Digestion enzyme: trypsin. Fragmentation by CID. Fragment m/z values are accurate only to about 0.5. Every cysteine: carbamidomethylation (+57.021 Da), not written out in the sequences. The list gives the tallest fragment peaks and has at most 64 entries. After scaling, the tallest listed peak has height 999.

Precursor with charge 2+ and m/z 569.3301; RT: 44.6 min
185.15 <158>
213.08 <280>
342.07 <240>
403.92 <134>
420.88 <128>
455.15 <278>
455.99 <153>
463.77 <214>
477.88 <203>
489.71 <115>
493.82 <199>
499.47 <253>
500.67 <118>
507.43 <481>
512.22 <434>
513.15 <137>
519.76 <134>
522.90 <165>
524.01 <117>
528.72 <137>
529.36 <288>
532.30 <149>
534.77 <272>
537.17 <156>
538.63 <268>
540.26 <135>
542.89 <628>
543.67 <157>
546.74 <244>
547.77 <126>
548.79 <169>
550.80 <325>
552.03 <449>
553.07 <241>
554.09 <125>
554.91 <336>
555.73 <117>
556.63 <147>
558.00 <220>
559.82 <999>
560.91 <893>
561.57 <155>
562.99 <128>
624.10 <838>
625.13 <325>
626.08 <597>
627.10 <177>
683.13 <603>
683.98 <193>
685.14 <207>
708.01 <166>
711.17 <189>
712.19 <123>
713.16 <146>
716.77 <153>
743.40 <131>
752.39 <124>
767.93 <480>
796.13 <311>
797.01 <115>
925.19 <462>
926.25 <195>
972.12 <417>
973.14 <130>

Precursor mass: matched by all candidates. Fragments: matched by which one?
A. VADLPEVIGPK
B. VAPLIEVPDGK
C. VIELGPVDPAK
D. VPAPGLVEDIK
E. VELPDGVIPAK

C; VIELGPVDPAK. Looking at matched b and y ions, we get 3 for A, 1 for B, 11 for C, 2 for D and 5 for E.

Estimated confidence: high, 99%
Annotated peaks: 185.15 [a2], 213.08 [b2], 342.07 [b3], 455.15 [b4], 512.22 [b5], 513.15 [b5 M+1], 519.76 [y10++], 529.36 [y5], 626.08 [y6], 627.10 [y6 M+1], 683.13 [y7], 683.98 [y7 M+1], 796.13 [y8], 797.01 [y8 M+1], 925.19 [y9], 926.25 [y9 M+1]